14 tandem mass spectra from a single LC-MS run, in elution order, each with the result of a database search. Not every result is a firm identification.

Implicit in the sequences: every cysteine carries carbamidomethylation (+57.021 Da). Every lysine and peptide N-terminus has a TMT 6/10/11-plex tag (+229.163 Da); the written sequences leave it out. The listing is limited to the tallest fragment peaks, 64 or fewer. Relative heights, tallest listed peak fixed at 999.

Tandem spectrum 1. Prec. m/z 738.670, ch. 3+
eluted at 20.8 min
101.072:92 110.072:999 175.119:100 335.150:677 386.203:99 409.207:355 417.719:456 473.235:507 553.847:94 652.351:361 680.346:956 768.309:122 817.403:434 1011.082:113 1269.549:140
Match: GYTEHQVVSTDFNGDCR
Est. probability: 90%
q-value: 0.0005
Protein match: Glyceraldehyde-3-phosphate dehydrogenase (gapdh, Q5XJ10)
Protein positions: 273-289
Organism: Danio rerio
Fragment matches: 175.119 y1 | 335.150 y2 | 768.309 y6 | 1269.549 y11 | 680.346 b4 | 817.403 b5 | 409.207 b5++ | 473.235 b6++ | 652.351 a4 | 101.072 imm(Q) | 110.072 imm(H)

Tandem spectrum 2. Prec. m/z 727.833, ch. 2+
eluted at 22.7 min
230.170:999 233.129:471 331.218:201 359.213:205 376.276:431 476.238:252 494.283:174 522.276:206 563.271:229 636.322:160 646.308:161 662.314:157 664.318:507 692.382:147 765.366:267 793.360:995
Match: MDSTEPPYSQA
Est. probability: 85%
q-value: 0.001
Fragment matches: 662.314 y6 | 476.238 b2 | 563.271 b3 | 664.318 b4 | 793.360 b5 | 646.308 b4-H2O | 636.322 a4 | 765.366 a5 | 230.170 intact tag

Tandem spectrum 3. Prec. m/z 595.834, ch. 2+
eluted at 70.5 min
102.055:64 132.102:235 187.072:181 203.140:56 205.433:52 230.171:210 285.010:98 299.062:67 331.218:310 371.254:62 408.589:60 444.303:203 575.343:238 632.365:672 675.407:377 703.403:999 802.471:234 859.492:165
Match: TIMGAVGEAI
Est. probability: 99%
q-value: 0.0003
Fragment matches: 132.102 y1 | 203.140 y2 | 331.218 b1 | 444.303 b2 | 575.343 b3 | 632.365 b4 | 703.403 b5 | 802.471 b6 | 859.492 b7 | 675.407 a5 | 187.072 int. GE | 102.055 imm(E) | 230.171 intact tag

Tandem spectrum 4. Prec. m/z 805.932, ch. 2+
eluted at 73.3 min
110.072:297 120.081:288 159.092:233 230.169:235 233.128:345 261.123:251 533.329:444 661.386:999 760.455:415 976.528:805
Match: FGVQVTDSPYVVA
Est. probability: 85%
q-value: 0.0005
Protein match: phosphoenolpyruvate carboxykinase (GTP) (pck2, Q6P3H6)
Protein positions: 165-177
Organism: Danio rerio
Fragment matches: 533.329 b3 | 661.386 b4 | 760.455 b5 | 976.528 b7 | 233.128 int. PY-CO | 261.123 int. PY | 120.081 imm(F) | 230.169 intact tag

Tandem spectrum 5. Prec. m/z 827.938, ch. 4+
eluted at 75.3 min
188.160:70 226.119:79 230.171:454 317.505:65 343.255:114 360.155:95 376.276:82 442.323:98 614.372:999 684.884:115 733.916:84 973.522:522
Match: IVGDPFDLNTEQGPQVDEDQFKK picked at isotope +2
Est. probability: 75%
Close rivals: IVGDPFDLN(+0.98)TEQGPQVDEDQFKK picked at isotope +1 (5%)
Protein match: aldehyde dehydrogenase (NAD(+)) (aldh2.1, Q7SXU3)
Protein positions: 346-368
Organism: Danio rerio
Fragment matches, taking the likeliest candidate: 376.276 y1 | 733.916 y8++ | 343.255 b1 | 442.323 b2 | 614.372 b4 | 973.522 b7 | 226.119 int. PQ | 360.155 int. DPF | 230.171 intact tag

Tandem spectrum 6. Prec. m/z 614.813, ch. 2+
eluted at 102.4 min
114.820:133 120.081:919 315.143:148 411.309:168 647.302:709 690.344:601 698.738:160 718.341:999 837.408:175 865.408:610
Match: MDGNAFVVF
Est. probability: 70%
Fragment matches: 647.302 b4 | 718.341 b5 | 865.408 b6 | 690.344 a5 | 837.408 a6 | 120.081 imm(F)

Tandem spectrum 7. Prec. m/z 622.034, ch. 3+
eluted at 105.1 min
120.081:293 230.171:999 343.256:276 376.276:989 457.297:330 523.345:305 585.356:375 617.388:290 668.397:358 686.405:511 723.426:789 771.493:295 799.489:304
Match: LNQTLVEIEAFK picked at isotope +1
Est. probability: 99%
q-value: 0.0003
Protein match: Maleylacetoacetate isomerase (gstz1, Q6DGL3)
Protein positions: 193-204
Organism: Danio rerio
Fragment matches: 376.276 y1 | 523.345 y2 | 723.426 y4 | 343.256 b1 | 457.297 b2 | 585.356 b3 | 686.405 b4 | 799.489 b5 | 668.397 b4-H2O | 771.493 a5 | 120.081 imm(F) | 230.171 intact tag

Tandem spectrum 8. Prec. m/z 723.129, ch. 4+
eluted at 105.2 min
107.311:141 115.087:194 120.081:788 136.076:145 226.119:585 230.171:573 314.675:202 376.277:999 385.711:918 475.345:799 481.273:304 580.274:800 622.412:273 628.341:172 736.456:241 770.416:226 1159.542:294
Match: GGHFAAMEEPQLLAEDVQNFVK picked at isotope +1
Est. probability: 90%
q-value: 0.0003
Protein match: Epoxide hydrolase (ephx1, Q7ZVB4)
Protein positions: 427-448
Organism: Danio rerio
Fragment matches: 376.277 y1 | 475.345 y2 | 622.412 y3 | 736.456 y4 | 481.273 b3 | 628.341 b4 | 314.675 b4++ | 770.416 b6 | 385.711 b6++ | 1159.542 b9 | 580.274 b9++ | 226.119 int. PQ | 120.081 imm(F) | 230.171 intact tag

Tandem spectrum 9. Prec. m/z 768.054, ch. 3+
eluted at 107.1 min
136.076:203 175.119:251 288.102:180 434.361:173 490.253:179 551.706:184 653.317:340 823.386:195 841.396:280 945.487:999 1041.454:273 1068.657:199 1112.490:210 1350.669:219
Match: EMYTSMSALIPMNSIIDR picked at isotope +1
Est. probability: 90%
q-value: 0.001
Protein match: 1,4-alpha-glucan branching enzyme (gbe1b, A0AB32T5K7)
Protein positions: 483-500
Organism: Danio rerio
Fragment matches: 175.119 y1 | 945.487 y8 | 490.253 b2 | 653.317 b3 | 841.396 b5 | 823.386 b5-H2O | 1041.454 b7-H2O | 1112.490 b8-H2O | 136.076 imm(Y)

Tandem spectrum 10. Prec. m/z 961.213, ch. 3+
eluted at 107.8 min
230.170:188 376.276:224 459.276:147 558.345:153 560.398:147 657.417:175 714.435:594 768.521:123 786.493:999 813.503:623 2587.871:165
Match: ASAVVGVPPDVMGIGPAYAIPEALK picked at isotope +1
Est. probability: 90%
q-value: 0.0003
Protein match: 3-ketoacyl-CoA thiolase, peroxisomal (acaa1, Q6GQN6)
Protein positions: 300-324
Organism: Danio rerio
Fragment matches: 376.276 y1 | 560.398 y3 | 786.493 y5 | 459.276 b3 | 558.345 b4 | 657.417 b5 | 714.435 b6 | 813.503 b7 | 230.170 intact tag

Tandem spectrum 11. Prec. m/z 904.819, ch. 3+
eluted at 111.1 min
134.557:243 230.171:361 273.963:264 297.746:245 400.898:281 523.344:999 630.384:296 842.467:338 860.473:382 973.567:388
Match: LMGVETIIVTNASGGLCQDFK picked at isotope +1
Est. probability: 60%
Fragment matches: 523.344 y2 | 630.384 b4 | 860.473 b6 | 973.567 b7 | 842.467 b6-H2O | 230.171 intact tag

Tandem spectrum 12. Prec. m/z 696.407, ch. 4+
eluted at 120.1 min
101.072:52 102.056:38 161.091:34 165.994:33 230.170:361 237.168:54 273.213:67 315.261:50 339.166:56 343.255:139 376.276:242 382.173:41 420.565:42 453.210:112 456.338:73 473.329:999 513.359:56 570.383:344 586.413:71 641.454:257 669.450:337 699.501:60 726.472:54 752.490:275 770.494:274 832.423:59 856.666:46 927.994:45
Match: IIRGDKPADYGPVEEPLPK picked at isotope +1
Est. probability: 85%
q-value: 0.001
Protein match: Membrane-associated progesterone receptor component 1 (pgrmc1, Q5U3G0)
Protein positions: 36-54
Organism: Danio rerio
Fragment matches: 376.276 y1 | 473.329 y2 | 237.168 y2++ | 586.413 y3 | 343.255 b1 | 456.338 b2 | 315.261 a1 | 102.056 imm(E) | 230.170 intact tag

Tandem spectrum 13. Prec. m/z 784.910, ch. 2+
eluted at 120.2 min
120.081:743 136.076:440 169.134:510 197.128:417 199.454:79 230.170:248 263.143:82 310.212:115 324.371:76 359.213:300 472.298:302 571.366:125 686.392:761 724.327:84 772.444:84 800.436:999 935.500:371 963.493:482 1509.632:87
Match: EIVDNYFPVLM
Est. probability: 99%
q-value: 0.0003
Protein match: Prosaposin (psap, E7FCT1)
Protein positions: 106-116
Organism: Danio rerio
Fragment matches: 263.143 y2 | 359.213 b1 | 472.298 b2 | 571.366 b3 | 686.392 b4 | 800.436 b5 | 963.493 b6 | 772.444 a5 | 935.500 a6 | 169.134 int. PV-CO | 197.128 int. PV | 310.212 int. PVL | 120.081 imm(F) | 136.076 imm(Y) | 230.170 intact tag

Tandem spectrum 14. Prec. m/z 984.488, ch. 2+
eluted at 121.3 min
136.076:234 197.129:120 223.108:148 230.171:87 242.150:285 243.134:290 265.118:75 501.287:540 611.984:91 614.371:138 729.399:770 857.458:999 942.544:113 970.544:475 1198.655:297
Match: GVDLDQLLDMSYEQL
Est. probability: 90%
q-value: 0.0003
Protein match: 40S ribosomal protein S15 (rps15, Q6Q421)
Protein positions: 19-33
Organism: Danio rerio
Fragment matches: 501.287 b3 | 614.371 b4 | 729.399 b5 | 857.458 b6 | 970.544 b7 | 1198.655 b9 | 242.150 y2-H2O | 243.134 y2-NH3 | 942.544 a7 | 136.076 imm(Y) | 230.171 intact tag

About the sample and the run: The sample was prepared from Danio rerio. Recorded for this sample: material: liver; time: 21 days exposure. Proteins were proteolysed with trypsin. Instrument of acquisition: Q Exactive.